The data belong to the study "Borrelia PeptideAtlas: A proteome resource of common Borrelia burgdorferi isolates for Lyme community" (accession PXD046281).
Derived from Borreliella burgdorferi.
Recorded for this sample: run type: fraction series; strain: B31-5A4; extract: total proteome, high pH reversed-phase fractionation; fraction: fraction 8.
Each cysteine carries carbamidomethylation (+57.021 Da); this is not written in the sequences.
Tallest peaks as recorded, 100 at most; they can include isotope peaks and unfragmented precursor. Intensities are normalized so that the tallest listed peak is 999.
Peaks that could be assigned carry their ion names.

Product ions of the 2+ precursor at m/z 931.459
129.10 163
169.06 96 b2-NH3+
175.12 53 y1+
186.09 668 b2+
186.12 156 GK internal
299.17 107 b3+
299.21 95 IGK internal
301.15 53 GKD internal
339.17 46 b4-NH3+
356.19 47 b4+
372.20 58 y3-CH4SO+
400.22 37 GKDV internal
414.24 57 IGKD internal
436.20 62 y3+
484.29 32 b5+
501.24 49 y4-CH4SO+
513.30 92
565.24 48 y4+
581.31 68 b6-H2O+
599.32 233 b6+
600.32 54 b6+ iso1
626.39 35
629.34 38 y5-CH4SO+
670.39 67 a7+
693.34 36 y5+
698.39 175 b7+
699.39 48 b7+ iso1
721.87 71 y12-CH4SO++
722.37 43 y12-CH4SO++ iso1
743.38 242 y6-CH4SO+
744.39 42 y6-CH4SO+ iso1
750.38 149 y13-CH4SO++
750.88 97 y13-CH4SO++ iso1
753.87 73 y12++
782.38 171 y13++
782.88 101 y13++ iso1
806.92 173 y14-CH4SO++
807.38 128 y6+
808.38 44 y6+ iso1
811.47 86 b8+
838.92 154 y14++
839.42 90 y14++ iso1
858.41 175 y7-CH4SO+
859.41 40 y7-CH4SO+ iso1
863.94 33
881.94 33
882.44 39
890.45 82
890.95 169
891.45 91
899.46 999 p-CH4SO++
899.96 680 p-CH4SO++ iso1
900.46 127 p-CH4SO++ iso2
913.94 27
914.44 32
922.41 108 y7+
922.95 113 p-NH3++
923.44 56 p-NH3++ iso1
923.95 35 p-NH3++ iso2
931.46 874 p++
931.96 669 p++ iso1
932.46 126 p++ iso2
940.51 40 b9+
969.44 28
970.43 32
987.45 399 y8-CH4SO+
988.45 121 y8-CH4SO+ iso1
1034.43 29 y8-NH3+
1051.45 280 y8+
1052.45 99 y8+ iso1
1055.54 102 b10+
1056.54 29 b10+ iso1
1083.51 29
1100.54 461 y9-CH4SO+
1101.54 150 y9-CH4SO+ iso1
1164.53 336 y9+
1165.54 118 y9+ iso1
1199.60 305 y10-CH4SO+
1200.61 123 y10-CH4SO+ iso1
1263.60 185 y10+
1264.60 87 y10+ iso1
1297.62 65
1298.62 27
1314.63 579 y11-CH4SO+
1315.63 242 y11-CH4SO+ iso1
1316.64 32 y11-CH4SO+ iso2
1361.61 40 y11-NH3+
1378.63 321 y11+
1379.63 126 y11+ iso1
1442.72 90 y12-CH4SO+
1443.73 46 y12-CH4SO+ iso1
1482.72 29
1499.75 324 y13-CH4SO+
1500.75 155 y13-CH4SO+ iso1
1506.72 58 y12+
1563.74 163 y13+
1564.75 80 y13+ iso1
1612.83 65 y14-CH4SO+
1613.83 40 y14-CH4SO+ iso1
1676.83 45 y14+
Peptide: GQIGKDVIEDNKENM[+15.9949]R 99%
Mods: oxidation on M15 | Calculated mass: 1860.9000 Da | Backbone bonds with an ion: 13 of 15 | Observed mass: 1860.903 Da | Stretches of unproven order: G1-Q2, N14-M15